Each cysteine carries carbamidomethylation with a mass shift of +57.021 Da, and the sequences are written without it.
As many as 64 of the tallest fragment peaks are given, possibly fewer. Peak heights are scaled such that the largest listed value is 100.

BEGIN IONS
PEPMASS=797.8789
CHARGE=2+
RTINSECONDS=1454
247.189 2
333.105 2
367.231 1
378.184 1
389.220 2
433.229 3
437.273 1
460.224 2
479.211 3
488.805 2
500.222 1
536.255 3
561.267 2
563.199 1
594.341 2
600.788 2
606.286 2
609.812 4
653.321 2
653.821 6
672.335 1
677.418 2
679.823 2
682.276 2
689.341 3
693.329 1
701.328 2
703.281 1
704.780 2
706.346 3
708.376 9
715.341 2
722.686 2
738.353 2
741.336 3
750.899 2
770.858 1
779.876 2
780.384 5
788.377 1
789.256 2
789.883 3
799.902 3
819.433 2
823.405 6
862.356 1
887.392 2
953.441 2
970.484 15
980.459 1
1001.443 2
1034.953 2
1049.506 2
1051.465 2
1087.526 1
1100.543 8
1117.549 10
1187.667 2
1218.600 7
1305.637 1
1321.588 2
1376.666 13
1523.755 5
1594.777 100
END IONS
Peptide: AFASTFFDNPNHVK, probability 90%
Theoretical neutral mass: 1593.7576 Da
Explained intensity: 67%
Cleavages seen: 9 of 13
Neutral mass: 1593.743 Da
Stretches of unproven order: P10-K14
Annotation:
594.341: y5
708.376: y6
823.405: y7
970.484: y8
1117.549: y9
1218.600: y10
609.812: y10++
1305.637: y11
653.321: y11++
1376.666: y12
1523.755: y13
887.392: b8
1001.443: b9
953.441: y8-NH3
1100.543: y9-NH3
600.788: y10-H2O++
679.823: y12-H2O++
460.224: b5-H2O
1594.777: p

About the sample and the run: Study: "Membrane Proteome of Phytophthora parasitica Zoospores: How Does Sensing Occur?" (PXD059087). Material from Phytophthora nicotianae was analysed. Flagella and cell bodies separated, membrane proteins enriched (Mem-PER kit), SDS-PAGE gel bands trypsin-digested, C18 desalted; nanoElute C18 Aurora column, timsTOF Pro, positive DDA-PASEF, PEAKS label-free quantification. The sample: material: zoospore flagella membrane fraction; time: zoospore stage; medium: V8 liquid medium, then 2% water agar for 7 days, zoospores released in water; extract: membrane-enriched (Mem-PER), SDS-PAGE gel band in-gel tryptic digest. Digested with trypsin. Instrument: timsTOF Pro.